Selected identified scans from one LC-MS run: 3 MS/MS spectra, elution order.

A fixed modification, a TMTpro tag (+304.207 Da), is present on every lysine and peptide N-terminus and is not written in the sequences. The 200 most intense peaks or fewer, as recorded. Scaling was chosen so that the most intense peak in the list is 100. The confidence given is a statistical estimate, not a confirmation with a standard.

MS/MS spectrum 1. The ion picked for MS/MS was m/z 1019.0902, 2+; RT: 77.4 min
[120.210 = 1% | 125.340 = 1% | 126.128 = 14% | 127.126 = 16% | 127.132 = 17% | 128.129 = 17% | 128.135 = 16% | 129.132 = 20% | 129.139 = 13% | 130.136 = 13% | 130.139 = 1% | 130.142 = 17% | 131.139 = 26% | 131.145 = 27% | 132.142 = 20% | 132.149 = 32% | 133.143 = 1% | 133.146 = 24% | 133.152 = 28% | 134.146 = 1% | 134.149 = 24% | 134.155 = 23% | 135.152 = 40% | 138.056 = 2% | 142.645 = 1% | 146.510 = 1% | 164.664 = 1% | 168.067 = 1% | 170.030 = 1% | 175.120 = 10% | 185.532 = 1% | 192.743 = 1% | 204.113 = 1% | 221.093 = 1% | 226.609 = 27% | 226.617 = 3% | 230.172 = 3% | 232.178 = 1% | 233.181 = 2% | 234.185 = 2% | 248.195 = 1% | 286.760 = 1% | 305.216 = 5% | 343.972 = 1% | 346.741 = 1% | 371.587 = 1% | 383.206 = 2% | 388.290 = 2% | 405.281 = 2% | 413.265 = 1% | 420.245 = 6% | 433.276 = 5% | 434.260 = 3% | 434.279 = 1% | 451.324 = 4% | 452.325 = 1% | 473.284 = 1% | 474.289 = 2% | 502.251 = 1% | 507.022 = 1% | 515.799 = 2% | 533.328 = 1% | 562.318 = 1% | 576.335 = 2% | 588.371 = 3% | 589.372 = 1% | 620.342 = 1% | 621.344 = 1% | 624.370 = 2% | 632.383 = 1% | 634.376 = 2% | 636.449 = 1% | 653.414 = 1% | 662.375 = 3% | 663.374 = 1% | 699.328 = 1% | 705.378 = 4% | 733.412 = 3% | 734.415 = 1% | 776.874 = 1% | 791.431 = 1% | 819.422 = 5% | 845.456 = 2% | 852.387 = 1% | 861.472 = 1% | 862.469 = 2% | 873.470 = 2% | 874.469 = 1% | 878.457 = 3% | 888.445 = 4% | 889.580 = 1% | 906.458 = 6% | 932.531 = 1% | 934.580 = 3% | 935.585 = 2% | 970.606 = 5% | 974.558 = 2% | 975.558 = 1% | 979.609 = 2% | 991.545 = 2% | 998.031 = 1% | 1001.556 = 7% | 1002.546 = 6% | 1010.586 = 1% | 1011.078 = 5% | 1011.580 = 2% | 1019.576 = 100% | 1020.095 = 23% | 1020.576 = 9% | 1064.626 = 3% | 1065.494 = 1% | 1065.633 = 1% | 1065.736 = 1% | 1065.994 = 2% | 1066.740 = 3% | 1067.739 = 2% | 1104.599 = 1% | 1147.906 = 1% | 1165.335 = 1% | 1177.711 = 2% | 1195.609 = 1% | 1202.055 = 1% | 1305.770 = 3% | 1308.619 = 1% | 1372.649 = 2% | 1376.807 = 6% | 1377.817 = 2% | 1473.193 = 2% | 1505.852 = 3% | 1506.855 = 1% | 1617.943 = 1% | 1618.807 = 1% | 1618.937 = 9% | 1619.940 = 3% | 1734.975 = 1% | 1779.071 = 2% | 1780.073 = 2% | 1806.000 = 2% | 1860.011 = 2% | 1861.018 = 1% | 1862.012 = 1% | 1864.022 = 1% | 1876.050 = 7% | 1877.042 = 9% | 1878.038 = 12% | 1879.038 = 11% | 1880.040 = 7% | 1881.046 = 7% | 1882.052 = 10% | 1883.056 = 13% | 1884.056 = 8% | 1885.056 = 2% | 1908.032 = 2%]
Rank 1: DLEAQIEAANKAR
Assignment confidence: 0.90
Error: +7.2 ppm
Fragment matches: 126.128 reporter, 127.126 reporter, 127.132 reporter, 128.129 reporter, 128.135 reporter, 129.132 reporter, 129.139 reporter, 130.136 reporter, 130.139 reporter, 130.142 reporter, 131.139 reporter, 131.145 reporter, 132.142 reporter, 132.149 reporter, 133.143 reporter, 133.146 reporter, 133.152 reporter, 134.146 reporter, 134.149 reporter, 134.155 reporter, 135.152 reporter, 175.120 y1, 305.216 intact tag, 420.245 b1, 533.328 b2, 634.376 a3, 662.375 b3, 663.374 b3 isotope, 733.412 b4, 734.415 b4 isotope, 861.472 b5, 934.580 y6, 935.585 y6 isotope, 974.558 b6, 975.558 b6 isotope, 1010.586 precursor-NH3 2+, 1617.943 y12

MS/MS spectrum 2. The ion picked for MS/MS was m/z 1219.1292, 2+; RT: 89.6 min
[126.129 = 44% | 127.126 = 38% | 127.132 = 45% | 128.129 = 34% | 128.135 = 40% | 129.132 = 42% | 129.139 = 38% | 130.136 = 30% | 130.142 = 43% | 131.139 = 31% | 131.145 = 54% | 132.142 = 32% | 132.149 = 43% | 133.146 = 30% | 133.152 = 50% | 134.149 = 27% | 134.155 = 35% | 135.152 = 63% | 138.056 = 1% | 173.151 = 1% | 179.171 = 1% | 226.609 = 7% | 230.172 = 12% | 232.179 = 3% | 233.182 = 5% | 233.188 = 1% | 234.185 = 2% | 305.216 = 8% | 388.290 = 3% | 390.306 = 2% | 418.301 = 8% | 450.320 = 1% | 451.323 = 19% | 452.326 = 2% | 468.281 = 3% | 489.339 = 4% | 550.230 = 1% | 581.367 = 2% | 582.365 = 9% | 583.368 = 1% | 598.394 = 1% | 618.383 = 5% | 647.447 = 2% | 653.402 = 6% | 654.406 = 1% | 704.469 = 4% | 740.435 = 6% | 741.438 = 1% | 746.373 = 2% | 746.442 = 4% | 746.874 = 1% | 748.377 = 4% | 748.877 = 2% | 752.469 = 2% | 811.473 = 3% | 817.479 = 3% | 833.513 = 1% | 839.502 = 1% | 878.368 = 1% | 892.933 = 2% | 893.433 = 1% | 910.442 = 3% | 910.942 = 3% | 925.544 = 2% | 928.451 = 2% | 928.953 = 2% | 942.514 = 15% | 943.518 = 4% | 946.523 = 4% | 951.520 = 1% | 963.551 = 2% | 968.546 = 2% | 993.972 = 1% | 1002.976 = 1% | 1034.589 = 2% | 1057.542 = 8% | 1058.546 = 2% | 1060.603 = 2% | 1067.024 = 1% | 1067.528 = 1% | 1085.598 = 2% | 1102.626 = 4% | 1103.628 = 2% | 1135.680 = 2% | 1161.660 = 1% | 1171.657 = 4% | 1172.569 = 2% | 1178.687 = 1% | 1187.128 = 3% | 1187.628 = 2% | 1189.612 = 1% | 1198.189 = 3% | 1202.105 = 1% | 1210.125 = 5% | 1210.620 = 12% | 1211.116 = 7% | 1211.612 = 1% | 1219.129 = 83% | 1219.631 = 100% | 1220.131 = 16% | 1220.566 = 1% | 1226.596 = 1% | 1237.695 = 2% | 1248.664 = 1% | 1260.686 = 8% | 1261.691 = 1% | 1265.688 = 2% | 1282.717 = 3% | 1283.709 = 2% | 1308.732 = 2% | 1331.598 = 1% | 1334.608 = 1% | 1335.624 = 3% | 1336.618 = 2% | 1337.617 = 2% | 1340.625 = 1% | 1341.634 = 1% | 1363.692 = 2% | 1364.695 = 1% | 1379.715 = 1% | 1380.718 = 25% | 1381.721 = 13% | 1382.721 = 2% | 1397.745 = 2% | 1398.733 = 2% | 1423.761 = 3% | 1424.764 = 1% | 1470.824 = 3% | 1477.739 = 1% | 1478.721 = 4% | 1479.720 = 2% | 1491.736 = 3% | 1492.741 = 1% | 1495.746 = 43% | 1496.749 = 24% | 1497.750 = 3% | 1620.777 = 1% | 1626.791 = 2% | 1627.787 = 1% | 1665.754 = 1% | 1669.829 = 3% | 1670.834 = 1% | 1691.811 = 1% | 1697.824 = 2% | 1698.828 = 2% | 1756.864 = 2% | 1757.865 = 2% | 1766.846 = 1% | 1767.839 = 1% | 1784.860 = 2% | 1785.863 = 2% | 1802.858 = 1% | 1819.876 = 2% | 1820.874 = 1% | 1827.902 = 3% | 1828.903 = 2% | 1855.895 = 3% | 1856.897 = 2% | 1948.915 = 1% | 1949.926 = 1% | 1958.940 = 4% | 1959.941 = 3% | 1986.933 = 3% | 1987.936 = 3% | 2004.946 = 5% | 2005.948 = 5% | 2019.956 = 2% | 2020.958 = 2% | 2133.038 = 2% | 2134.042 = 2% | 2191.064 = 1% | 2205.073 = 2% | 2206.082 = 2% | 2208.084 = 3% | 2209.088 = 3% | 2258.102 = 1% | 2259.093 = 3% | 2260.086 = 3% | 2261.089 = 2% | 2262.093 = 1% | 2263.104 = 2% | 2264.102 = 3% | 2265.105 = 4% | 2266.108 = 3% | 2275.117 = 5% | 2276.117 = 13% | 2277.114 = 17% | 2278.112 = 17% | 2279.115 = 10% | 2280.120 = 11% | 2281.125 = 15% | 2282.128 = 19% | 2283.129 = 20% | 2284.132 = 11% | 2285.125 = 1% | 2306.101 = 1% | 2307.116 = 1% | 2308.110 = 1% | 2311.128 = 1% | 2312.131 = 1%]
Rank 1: LAEQAERYDDMASAMK
Assignment confidence: 0.99
Error: +6.7 ppm
Fragment matches: 126.129 reporter, 127.126 reporter, 127.132 reporter, 128.129 reporter, 128.135 reporter, 129.132 reporter, 129.139 reporter, 130.136 reporter, 130.142 reporter, 131.139 reporter, 131.145 reporter, 132.142 reporter, 132.149 reporter, 133.146 reporter, 133.152 reporter, 134.149 reporter, 134.155 reporter, 135.152 reporter, 305.216 intact tag, 390.306 a1, 418.301 b1, 451.323 y1, 452.326 y1 isotope, 489.339 b2, 550.230 int(RYDD), 582.365 y2, 583.368 y2 isotope, 618.383 b3, 653.402 y3, 654.406 y3 isotope, 740.435 y4, 741.438 y4 isotope, 746.373 y10 2+, 746.442 b4, 746.874 y10 2+ isotope, 748.377 b10 2+, 748.877 b10 2+ isotope, 811.473 y5, 817.479 b5, 892.933 b13 2+, 893.433 b13 2+ isotope, 910.442 y13 2+, 910.942 y13 2+ isotope, 928.451 b14 2+, 928.953 b14 2+ isotope, 942.514 y6, 943.518 y6 isotope, 946.523 b6, 993.972 b15 2+, 1057.542 y7, 1058.546 y7 isotope, 1085.598 b7-NH3, 1102.626 b7, 1103.628 b7 isotope, 1172.569 y8, 1210.125 precursor-H2O 2+, 1210.620 precursor-NH3 2+, 1211.116 precursor-NH3 2+ isotope, 1211.612 precursor-NH3 2+ 2nd isotope, 1219.129 precursor 2+, 1219.631 precursor 2+ isotope, 1220.131 precursor 2+ 2nd isotope, 1237.695 a8, 1248.664 b8-NH3, 1265.688 b8, 1335.624 y9, 1336.618 y9 isotope, 1337.617 y9 2nd isotope, 1363.692 b9-NH3, 1364.695 b9-NH3 isotope, 1380.718 b9, 1381.721 b9 isotope, 1382.721 b9 2nd isotope, 1477.739 b10-H2O, 1478.721 b10-NH3, 1479.720 b10-NH3 isotope, 1491.736 y10, 1492.741 y10 isotope, 1495.746 b10, 1496.749 b10 isotope, 1497.750 b10 2nd isotope, 1620.777 y11, 1626.791 b11, 1627.787 b11 isotope, 1669.829 a12, 1670.834 a12 isotope, 1691.811 y12, 1697.824 b12, 1698.828 b12 isotope, 1756.864 a13, 1757.865 a13 isotope, 1766.846 b13-H2O, 1767.839 b13-H2O isotope, 1784.860 b13, 1785.863 b13 isotope, 1802.858 y13-NH3, 1819.876 y13, 1820.874 y13 isotope, 1827.902 a14, 1828.903 a14 isotope, 1855.895 b14, 1856.897 b14 isotope, 1948.915 y14, 1949.926 y14 isotope, 1958.940 a15, 1959.941 a15 isotope, 1986.933 b15, 1987.936 b15 isotope, 2019.956 y15, 2020.958 y15 isotope

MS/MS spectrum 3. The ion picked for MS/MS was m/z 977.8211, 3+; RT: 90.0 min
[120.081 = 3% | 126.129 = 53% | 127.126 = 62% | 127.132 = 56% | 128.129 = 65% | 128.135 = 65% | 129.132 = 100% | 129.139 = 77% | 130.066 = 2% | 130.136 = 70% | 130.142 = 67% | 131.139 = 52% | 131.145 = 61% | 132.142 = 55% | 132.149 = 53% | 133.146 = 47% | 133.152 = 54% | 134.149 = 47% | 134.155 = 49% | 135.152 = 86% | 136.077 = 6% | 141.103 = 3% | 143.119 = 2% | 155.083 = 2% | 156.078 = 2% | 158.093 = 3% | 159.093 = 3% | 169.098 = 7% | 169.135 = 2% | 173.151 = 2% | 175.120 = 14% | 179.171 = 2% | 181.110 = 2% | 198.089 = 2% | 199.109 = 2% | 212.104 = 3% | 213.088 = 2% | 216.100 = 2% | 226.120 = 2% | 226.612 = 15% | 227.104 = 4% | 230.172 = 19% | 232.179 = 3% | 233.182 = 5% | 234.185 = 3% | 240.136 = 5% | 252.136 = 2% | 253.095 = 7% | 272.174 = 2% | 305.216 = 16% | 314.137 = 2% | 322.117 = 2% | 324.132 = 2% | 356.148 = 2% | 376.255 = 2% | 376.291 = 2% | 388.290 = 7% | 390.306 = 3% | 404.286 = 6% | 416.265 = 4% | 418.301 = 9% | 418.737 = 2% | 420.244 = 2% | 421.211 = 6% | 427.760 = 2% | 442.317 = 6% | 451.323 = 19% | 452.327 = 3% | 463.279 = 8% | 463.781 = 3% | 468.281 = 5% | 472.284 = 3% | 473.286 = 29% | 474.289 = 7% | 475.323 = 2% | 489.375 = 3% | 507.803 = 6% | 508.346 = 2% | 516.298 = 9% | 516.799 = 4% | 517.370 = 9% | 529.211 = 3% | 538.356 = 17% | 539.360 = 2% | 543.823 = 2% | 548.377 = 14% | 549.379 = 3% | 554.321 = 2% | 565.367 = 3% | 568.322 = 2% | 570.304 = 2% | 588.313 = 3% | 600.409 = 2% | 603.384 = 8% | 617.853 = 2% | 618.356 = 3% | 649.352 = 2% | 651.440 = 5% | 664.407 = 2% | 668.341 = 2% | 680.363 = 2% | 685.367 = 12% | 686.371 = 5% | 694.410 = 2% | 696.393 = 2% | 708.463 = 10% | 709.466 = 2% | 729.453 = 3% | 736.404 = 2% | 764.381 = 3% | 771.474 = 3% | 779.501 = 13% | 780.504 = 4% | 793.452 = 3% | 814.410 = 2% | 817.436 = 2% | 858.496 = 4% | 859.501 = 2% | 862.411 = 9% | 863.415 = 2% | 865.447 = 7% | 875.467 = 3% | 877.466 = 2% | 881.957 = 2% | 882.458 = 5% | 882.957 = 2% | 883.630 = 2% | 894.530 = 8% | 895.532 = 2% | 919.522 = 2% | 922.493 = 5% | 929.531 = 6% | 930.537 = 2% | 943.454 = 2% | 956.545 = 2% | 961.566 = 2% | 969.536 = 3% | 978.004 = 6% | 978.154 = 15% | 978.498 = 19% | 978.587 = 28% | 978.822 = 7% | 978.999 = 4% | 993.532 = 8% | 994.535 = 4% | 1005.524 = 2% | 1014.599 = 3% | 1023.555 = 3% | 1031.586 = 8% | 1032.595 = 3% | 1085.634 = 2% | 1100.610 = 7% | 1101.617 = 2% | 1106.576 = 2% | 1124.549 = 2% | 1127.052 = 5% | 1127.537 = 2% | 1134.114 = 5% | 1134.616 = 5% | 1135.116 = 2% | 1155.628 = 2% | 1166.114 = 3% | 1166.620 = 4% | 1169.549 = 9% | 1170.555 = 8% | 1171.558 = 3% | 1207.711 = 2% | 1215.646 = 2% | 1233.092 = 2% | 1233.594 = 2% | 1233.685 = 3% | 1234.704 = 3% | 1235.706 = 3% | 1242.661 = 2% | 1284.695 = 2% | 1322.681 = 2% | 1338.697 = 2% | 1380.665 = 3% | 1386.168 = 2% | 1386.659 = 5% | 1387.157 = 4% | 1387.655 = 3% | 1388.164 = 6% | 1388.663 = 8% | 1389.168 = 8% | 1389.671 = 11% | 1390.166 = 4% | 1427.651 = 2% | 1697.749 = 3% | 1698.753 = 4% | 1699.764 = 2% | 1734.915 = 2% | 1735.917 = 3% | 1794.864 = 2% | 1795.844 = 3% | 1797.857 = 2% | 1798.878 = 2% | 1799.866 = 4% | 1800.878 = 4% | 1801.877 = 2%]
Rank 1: YPDRWIVPGGGMEPEEEPDGAAVR
Assignment confidence: 0.90
Error: +7.5 ppm
Fragment matches: 126.129 reporter, 127.126 reporter, 127.132 reporter, 128.129 reporter, 128.135 reporter, 129.132 reporter, 129.139 reporter, 130.136 reporter, 130.142 reporter, 131.139 reporter, 131.145 reporter, 132.142 reporter, 132.149 reporter, 133.146 reporter, 133.152 reporter, 134.149 reporter, 134.155 reporter, 135.152 reporter, 136.077 Imm-Y, 158.093 y1-NH3, 159.093 Imm-W, 175.120 y1, 305.216 intact tag, 416.265 y4, 418.737 b4 2+, 468.281 b1, 473.286 y5, 474.289 y5 isotope, 568.322 b6 2+, 570.304 y6-H2O, 588.313 y6, 617.853 b7 2+, 618.356 b7 2+ isotope, 668.341 y7-NH3, 680.363 b3, 685.367 y7, 686.371 y7 isotope, 814.410 y8, 817.436 b12 2+, 881.957 b13 2+, 882.458 b13 2+ isotope, 882.957 b13 2+ 2nd isotope, 943.454 y9, 1005.524 b5-NH3, 1169.549 y11, 1170.555 y11 isotope, 1171.558 y11 2nd isotope, 1234.704 b7, 1235.706 b7 isotope, 1697.749 y17, 1698.753 y17 isotope, 1699.764 y17 2nd isotope

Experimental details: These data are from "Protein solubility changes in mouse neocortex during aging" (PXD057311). Organism: Mus musculus. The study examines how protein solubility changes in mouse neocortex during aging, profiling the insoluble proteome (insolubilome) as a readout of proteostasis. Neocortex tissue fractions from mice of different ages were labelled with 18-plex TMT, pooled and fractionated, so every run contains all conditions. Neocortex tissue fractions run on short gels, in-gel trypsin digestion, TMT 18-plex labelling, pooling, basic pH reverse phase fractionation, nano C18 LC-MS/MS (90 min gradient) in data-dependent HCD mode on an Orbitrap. The sample: run type: fraction series; material: neocortex; fraction: basic pH fraction 64. Protease for the digest: trypsin. Acquisition details: instrument Orbitrap Exploris 480, fragmentation HCD.